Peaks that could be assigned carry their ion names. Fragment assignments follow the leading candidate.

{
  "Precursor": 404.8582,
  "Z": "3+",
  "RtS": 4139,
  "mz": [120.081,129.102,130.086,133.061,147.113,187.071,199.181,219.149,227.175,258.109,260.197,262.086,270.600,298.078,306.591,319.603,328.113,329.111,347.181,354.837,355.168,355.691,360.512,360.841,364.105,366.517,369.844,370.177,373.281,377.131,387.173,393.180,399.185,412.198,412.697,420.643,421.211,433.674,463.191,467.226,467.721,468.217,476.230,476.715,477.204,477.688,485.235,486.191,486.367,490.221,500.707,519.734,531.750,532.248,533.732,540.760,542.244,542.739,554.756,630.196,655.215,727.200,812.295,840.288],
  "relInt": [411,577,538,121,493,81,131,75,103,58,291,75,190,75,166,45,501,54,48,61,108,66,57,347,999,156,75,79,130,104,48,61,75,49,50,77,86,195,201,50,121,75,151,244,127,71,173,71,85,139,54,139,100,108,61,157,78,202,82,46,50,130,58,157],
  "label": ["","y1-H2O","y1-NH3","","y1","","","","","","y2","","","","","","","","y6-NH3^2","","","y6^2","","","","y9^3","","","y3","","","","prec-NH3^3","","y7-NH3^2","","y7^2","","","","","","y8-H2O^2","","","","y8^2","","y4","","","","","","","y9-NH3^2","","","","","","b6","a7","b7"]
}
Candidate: DQQMADLILK, carrying a calcium ion in place of two protons (+37.947 Da) at an undetermined site - 0.90

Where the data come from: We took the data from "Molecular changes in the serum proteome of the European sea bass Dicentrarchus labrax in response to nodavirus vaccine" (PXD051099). In terms of species, the sample is from Dicentrarchus labrax. Experimental condition: material: blood serum. Protease: trypsin. Run on Orbitrap Exploris 480.